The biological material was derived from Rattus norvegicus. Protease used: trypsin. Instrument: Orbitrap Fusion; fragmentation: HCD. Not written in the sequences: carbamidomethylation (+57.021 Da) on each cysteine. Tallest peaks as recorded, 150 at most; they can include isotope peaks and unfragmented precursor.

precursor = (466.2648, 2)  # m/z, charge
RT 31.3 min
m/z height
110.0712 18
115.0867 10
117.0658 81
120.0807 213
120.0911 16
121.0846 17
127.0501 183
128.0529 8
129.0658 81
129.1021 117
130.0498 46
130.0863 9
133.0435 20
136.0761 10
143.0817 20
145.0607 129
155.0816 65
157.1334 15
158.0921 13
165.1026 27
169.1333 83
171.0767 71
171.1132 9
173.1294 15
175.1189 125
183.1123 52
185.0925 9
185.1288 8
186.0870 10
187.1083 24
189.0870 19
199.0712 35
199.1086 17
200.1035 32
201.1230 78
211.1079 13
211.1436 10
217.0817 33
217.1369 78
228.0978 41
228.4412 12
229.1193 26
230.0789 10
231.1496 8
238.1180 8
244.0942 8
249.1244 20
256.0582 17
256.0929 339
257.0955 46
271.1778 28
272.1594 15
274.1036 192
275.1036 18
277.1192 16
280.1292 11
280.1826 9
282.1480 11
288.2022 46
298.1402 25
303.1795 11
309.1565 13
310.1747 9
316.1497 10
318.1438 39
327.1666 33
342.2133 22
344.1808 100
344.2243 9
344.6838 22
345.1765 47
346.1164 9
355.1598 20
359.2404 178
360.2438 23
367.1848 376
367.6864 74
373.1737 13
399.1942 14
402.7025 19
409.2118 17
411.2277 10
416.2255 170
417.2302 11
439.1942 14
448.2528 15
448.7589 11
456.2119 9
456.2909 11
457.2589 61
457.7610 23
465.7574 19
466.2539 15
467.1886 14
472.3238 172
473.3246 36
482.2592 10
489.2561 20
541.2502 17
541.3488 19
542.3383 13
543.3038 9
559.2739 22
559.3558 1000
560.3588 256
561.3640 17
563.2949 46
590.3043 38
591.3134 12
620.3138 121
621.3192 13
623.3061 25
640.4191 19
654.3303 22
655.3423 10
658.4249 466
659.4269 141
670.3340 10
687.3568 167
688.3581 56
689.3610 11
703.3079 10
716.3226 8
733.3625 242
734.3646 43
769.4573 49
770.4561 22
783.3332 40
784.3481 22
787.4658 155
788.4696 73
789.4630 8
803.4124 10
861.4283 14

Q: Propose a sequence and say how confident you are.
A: GSEVSLALR
Confidence in the match: 99%

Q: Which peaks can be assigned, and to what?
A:
y5: 559.3558
y6: 658.4249
b3-H2O: 256.0929
y5 13C: 560.3588
b3: 274.1036
b2-H2O: 127.0501
y3: 359.2404
y4: 472.3238
y7: 787.4658
y6 13C: 659.4269
b2: 145.0607
y1: 175.1189
a2: 117.0658
internal SL: 201.1230
y7 13C: 788.4696
parent-H2O 2+: 457.2589
internal SL-H2O: 183.1123
y7-H2O: 769.4573
a4: 345.1765
y2: 288.2022
b3-H2O 13C: 257.0955
y4 13C: 473.3246
internal SE-H2O: 199.0712
internal SE: 217.0817
y2-NH3: 271.1778
internal EV: 229.1193
internal SEV-H2O: 298.1402
internal VS: 187.1083
y3 13C: 360.2438
parent-H2O 2+ 13C: 457.7610
y3-NH3: 342.2133
y7-H2O 13C: 770.4561
b4-H2O: 355.1598
internal SE-CO: 189.0870
y5-H2O: 541.3488
y6-H2O: 640.4191
y5 13C2: 561.3640
internal SLA: 272.1594
internal LA-CO: 157.1334
internal SL-CO: 173.1294
b4: 373.1737
y1-NH3: 158.0921
internal EV-H2O: 211.1079
internal SEV: 316.1497
y5 2+: 280.1826
internal LA: 185.1288
b2-H2O 13C: 128.0529

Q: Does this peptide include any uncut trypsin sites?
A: There are none.